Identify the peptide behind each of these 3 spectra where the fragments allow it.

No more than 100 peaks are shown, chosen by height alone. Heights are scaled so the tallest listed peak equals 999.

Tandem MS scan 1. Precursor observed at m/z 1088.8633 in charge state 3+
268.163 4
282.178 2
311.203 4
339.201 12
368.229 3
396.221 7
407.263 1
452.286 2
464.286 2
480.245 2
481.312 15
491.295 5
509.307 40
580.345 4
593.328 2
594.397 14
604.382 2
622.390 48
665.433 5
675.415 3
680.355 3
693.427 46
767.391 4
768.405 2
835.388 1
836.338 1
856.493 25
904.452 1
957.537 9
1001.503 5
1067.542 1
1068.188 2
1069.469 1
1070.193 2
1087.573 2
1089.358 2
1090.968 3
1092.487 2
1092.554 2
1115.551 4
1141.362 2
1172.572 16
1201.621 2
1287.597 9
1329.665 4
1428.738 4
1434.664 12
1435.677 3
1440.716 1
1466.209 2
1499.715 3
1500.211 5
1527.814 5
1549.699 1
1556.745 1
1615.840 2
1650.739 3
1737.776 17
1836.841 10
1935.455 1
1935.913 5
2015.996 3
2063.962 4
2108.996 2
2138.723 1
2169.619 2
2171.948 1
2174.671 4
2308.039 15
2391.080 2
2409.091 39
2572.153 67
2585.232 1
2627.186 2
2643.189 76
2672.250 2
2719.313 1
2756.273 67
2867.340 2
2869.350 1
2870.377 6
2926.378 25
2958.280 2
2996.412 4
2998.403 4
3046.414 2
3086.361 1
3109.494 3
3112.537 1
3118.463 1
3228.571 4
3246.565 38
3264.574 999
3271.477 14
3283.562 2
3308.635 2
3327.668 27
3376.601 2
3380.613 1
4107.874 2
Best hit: GPLAGILAYTEDQVVSTDFN(+0.98)GNPHSSIFDAK 85%
Mass error: +1.8 ppm; Stretches of unproven order: G1-L3, E11-D12, F28-A30
Assignments: b3 at 268.163, b4 at 339.201, a5 at 368.229, b5 at 396.221, internal PLAGI at 452.286, y4 at 480.245, a6 at 481.312, b6-H2O at 491.295, b6 at 509.307, y5 at 593.328, a7 at 594.397, b7-H2O at 604.382, b7 at 622.390, a8 at 665.433, b8-H2O at 675.415, y6 at 680.355, b8 at 693.427, y7 at 767.391, b9 at 856.493, y8 at 904.452, b10 at 957.537, y9 at 1001.503, y10 at 1115.551, y11 at 1172.572, b12 at 1201.621, y12 at 1287.597, b13 at 1329.665, b14 at 1428.738, y13 at 1434.664, y13+i at 1435.677, b15 at 1527.814, y14 at 1549.699, y15 at 1650.739, y16 at 1737.776, y17 at 1836.841, y18 at 1935.913, y19 at 2063.962, y21 at 2308.039, y22-H2O at 2391.080, y22 at 2409.091, y23 at 2572.153, b25 at 2585.232, y24 at 2643.189, b26 at 2672.250, y25 at 2756.273, y26 at 2869.350, y27 at 2926.378, b30 at 3118.463, prec at 3264.574

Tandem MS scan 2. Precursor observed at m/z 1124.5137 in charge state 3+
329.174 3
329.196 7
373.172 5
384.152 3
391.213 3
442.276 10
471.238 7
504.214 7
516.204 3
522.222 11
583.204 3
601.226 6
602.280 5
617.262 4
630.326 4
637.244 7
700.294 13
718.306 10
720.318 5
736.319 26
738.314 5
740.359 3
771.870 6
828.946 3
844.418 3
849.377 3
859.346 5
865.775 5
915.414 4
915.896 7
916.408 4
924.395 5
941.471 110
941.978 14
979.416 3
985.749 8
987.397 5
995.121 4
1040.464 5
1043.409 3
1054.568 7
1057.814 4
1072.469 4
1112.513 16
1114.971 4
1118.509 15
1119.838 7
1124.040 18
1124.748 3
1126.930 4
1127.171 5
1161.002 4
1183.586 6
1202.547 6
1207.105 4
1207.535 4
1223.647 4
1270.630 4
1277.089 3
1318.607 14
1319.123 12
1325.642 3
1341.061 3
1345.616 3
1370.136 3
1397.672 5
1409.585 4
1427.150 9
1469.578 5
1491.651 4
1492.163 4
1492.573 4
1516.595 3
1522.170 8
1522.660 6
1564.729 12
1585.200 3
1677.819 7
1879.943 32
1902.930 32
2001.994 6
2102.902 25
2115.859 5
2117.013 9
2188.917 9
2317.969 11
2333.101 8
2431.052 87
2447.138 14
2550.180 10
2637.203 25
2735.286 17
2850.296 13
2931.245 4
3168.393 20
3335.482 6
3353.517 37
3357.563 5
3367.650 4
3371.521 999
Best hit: TTSTMDVSTDSEDVPQLSGQSEIPSAEDLPGR plus a sodium ion in place of a proton (+21.982 Da), site not determined 40%
Assignments: y3 at 329.196, b4-H2O at 373.172, y4 at 442.276, y9(2+) at 471.238, b5-H2O at 504.214, b5 at 522.222, b7-H2O at 718.306, b7 at 736.319, y7-NH3 at 740.359, y8 at 844.418, b9 at 924.395, y9 at 941.471, prec-H2O(3+) at 1118.509, y25(2+) at 1318.607, y15 at 1564.729, y30(2+) at 1585.200, y16 at 1677.819, y18 at 1902.930, y19 at 2001.994, y20 at 2117.013, b22 at 2317.969, y22 at 2333.101, b23 at 2431.052, y26 at 2735.286, y27 at 2850.296, prec at 3371.521

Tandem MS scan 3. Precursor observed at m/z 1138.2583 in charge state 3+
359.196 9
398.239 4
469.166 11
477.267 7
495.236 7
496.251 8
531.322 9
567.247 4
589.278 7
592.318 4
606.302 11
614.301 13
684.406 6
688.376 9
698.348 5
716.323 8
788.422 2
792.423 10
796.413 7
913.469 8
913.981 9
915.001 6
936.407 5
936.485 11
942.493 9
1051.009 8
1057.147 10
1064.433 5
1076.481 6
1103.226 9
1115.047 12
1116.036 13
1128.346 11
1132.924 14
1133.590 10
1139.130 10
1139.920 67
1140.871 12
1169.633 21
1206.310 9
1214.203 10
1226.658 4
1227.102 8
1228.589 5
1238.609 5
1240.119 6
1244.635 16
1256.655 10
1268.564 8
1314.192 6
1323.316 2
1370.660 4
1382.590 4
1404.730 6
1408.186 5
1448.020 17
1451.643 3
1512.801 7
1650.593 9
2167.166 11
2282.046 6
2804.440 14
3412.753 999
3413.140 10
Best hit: MTVYLHSEN(+0.98)GILGLGPFPLKNEVDADVINAGK 10%; else MTVYLHSENGILGLGPFPLKNEVDADVINAGK via the M+1 peak 5%; else MTVYLHSENGILGLGPFPLKN(+0.98)EVDADVINAGK 5%; else MTVYLHSENGILGLGPFPLKNEVDADVIN(+0.98)AGK 5%
Assignments for the leading candidate: b4 at 495.236, b10(2+) at 567.247, y12-NH3(2+) at 614.301, y17(2+) at 913.981, y18(2+) at 942.493, b9 at 1076.481, b21-NH3(2+) at 1133.590, y24(2+) at 1226.658, b11-H2O at 1228.589, y12 at 1244.635, b28(2+) at 1512.801, y21 at 2167.166, prec at 3412.753

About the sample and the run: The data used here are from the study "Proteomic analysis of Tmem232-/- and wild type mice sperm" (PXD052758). Sample origin: Mus musculus. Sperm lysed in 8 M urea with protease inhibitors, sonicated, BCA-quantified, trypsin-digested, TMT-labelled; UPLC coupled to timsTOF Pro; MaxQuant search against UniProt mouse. Protease used: trypsin. The measurements were made on timsTOF Pro. These are deconvoluted peaks, so an ion of higher charge, the precursor included, can appear at its 1+ m/z.